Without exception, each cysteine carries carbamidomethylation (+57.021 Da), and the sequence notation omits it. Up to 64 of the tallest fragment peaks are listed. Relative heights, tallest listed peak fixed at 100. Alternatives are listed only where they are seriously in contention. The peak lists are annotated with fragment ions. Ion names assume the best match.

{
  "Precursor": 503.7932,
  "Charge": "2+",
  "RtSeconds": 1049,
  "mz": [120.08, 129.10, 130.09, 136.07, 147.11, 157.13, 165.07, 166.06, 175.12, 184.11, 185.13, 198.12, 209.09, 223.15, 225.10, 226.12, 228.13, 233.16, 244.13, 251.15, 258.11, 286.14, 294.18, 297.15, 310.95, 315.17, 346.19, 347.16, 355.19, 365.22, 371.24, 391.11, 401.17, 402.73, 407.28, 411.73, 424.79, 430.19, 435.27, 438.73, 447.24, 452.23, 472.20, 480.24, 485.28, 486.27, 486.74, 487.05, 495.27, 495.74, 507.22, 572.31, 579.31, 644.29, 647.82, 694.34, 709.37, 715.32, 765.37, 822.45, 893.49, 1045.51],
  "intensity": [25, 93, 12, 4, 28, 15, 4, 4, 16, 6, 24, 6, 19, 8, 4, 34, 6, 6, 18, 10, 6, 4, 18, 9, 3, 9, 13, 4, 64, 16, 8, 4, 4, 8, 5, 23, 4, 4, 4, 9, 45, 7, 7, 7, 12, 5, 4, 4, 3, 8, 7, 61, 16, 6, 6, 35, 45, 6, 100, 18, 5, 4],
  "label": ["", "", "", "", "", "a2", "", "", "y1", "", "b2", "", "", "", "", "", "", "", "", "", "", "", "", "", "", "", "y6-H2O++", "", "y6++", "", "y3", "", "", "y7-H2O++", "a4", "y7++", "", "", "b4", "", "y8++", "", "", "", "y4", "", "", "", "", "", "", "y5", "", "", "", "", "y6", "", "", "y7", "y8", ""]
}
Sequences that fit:
* LALHSNPVR (confident)
Mods: none; Monoisotopic mass: 1005.5720 Da; Explained intensity: 38%; Backbone bonds with an ion: 7 of 8; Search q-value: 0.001

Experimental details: The sample derives from Caenorhabditis elegans. Sample details: material: embryos; treatment: heat stress (26 °C); extract: GFP-Trap immunoprecipitation. Digestion was done with trypsin. Spectra were acquired by HCD fragmentation; the instrument was Orbitrap Exploris 480.